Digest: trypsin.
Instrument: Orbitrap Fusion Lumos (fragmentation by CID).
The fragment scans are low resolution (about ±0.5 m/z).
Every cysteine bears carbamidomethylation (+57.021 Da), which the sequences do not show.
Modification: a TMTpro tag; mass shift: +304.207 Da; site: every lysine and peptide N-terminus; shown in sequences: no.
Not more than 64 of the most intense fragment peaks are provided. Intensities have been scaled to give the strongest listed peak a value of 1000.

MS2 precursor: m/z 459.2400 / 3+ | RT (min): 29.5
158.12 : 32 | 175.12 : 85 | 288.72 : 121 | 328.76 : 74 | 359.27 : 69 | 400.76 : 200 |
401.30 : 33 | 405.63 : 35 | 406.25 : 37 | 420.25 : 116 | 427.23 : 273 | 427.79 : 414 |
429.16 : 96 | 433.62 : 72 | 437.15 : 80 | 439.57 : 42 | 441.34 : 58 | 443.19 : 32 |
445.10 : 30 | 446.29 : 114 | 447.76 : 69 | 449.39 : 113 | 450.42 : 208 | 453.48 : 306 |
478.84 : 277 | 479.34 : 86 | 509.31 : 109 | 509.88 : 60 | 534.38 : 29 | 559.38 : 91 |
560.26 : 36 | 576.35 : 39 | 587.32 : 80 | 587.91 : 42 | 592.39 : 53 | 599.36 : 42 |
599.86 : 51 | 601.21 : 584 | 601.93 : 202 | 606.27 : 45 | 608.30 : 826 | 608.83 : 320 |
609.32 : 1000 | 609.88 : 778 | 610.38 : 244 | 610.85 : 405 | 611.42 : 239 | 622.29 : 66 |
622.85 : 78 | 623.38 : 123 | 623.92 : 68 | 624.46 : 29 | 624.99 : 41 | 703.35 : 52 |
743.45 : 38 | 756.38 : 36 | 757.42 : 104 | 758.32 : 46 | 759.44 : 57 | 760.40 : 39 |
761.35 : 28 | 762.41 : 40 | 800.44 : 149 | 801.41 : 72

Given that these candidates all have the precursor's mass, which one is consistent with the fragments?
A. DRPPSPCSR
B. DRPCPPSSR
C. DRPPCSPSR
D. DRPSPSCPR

Best fit: C

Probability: 99%
Fragment ions:
601.21,b8 2+
453.48,precursor-H2O 3+
478.84,y8 2+
400.76,y7 2+
800.44,y7
288.72,b2 2+
420.25,b1
446.29,y4
509.31,b6 2+
559.38,b2-NH3
175.12,y1
801.41,y7 isotope
359.27,y3
703.35,y6
606.27,y5
576.35,b2
560.26,b2-NH3 isotope